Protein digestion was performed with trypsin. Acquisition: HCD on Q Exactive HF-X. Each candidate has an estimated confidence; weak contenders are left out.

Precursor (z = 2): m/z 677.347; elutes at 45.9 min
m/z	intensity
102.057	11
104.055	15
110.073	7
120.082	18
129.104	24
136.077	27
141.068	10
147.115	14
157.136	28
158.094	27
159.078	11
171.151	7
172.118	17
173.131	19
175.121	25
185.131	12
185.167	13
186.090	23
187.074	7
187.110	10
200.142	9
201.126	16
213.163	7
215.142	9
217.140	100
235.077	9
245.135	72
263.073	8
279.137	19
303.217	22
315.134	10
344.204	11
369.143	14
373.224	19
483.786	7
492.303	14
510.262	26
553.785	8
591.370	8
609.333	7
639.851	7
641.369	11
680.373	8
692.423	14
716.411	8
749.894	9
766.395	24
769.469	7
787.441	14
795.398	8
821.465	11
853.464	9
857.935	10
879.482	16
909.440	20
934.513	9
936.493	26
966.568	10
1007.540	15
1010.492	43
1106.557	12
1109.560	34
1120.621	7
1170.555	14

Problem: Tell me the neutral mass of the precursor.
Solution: 1352.679 Da, i.e. (m/z − 1.00728) × 2.

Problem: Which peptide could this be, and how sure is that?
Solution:
  MLVTNDAVSFEK (99%)

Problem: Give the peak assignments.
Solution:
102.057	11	imm E
104.055	15	imm M
110.073	7	?
120.082	18	imm F
129.104	24	y1-H2O
136.077	27	?
141.068	10	?
147.115	14	y1
157.136	28	?
158.094	27	?
159.078	11	?
171.151	7	?
172.118	17	?
173.131	19	?
175.121	25	?
185.131	12	?
185.167	13	?
186.090	23	?
187.074	7	?
187.110	10	?
200.142	9	?
201.126	16	?
213.163	7	?
215.142	9	?
217.140	100	a2
235.077	9	?
245.135	72	b2
263.073	8	?
279.137	19	?
303.217	22	?
315.134	10	?
344.204	11	b3
369.143	14	?
373.224	19	?
483.786	7	?
492.303	14	?
510.262	26	y4
553.785	8	?
591.370	8	?
609.333	7	y5
639.851	7	?
641.369	11	?
680.373	8	y6
692.423	14	?
716.411	8	?
749.894	9	?
766.395	24	?
769.469	7	?
787.441	14	?
795.398	8	y7
821.465	11	?
853.464	9	?
857.935	10	?
879.482	16	?
909.440	20	y8
934.513	9	?
936.493	26	?
966.568	10	?
1007.540	15	?
1010.492	43	y9
1106.557	12	?
1109.560	34	y10
1120.621	7	?
1170.555	14	?
Likely co-fragmented peptide: AISM[Oxidation]DETVGFIR/2 at m/z 677.84, with 175.121 y1; 185.131 b2; 591.370 y5; 821.465 y7; 936.493 y8; 1170.555 y10